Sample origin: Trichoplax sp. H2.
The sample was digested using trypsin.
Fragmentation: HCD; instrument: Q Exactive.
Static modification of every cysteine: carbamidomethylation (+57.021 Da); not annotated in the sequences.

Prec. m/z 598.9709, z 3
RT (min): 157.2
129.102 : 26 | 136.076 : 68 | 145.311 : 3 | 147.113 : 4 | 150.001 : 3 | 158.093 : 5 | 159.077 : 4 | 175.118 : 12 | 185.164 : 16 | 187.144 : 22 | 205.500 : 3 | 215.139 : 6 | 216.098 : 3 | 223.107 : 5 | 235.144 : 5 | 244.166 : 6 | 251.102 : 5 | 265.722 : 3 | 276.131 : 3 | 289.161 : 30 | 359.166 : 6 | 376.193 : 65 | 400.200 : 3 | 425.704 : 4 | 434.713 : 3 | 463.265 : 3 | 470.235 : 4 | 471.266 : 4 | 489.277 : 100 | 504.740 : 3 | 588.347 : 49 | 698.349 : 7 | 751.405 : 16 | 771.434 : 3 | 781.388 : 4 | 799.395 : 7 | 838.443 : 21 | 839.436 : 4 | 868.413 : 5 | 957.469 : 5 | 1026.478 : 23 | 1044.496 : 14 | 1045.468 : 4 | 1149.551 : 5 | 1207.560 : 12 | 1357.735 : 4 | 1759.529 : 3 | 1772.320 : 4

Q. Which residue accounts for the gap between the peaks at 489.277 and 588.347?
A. Observed difference: 99.070. Matching residue: valine (V). Residue mass: 99.068.

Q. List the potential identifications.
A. {"SDRPELTSASYVISGGR": "99%"}

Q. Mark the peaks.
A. 175.118 -> y1 | 289.161 -> y3 | 376.193 -> y4 | 489.277 -> y5 | 588.347 -> y6 | 751.405 -> y7 | 838.443 -> y8 | 359.166 -> b3 | 698.349 -> b6 | 799.395 -> b7 | 400.200 -> b7++ | 957.469 -> b9 | 1044.496 -> b10 | 1207.560 -> b11 | 158.093 -> y1-NH3 | 471.266 -> y5-H2O | 781.388 -> b7-H2O | 868.413 -> b8-H2O | 434.713 -> b8-H2O++ | 470.235 -> b9-H2O++ | 1026.478 -> b10-H2O | 159.077 -> internal SA | 187.144 -> internal LT-CO | 215.139 -> internal LT | 223.107 -> internal SY-CO | 251.102 -> internal SY | 136.076 -> imm Y

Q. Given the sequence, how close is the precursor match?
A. Calculation gives m/z 598.9709, hence an error of 0.0 ppm.